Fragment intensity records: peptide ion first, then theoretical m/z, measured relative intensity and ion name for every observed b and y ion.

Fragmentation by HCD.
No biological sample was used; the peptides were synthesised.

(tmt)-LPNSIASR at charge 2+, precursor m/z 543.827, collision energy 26
#1 175.12,190 (y(1))
#2 262.15,10 (y(2))
#3 333.19,20 (y(3))
#4 343.25,850 (b(1))
#5 372.70,30 (y(7)(2+))
#6 533.30,30 (y(5))
#7 554.35,30 (b(3))
#8 641.38,70 (b(4))
#9 647.35,20 (y(6))
#10 744.40,1000 (y(7))
#11 754.47,140 (b(5))
#12 825.50,130 (b(6))
#13 912.54,120 (b(7))

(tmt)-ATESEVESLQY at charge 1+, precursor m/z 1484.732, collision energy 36
#1 301.21,220 (b(1))
#2 402.26,160 (b(2))
#3 531.30,320 (b(3))
#4 618.33,280 (b(4))
#5 747.37,1000 (b(5))
#6 846.44,410 (b(6))
#7 975.48,540 (b(7))
#8 1062.52,310 (b(8))
#9 1175.60,40 (b(9))
#10 1303.66,30 (b(10))

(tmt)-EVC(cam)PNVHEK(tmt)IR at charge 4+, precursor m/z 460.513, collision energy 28
#1 175.12,60 (y(1))
#2 304.53,83 (y(5)(3+))
#3 323.23,24 (y(3)(2+))
#4 337.55,48 (y(6)(3+))
#5 359.21,119 (b(1))
#6 387.76,119 (y(4)(2+))
#7 407.91,238 (y(8)(3+))
#8 458.28,583 (b(2))
#9 505.82,357 (y(6)(2+))
#10 517.95,24 (b(9)(3+))
#11 533.27,12 (b(7)(2+))
#12 555.64,60 (b(10)(3+))
#13 562.84,214 (y(7)(2+))
#14 611.37,1000 (y(8)(2+))
#15 618.31,393 (b(3))
#16 691.38,36 (y(9)(2+))
#17 829.41,71 (b(5))
#18 928.48,12 (b(6))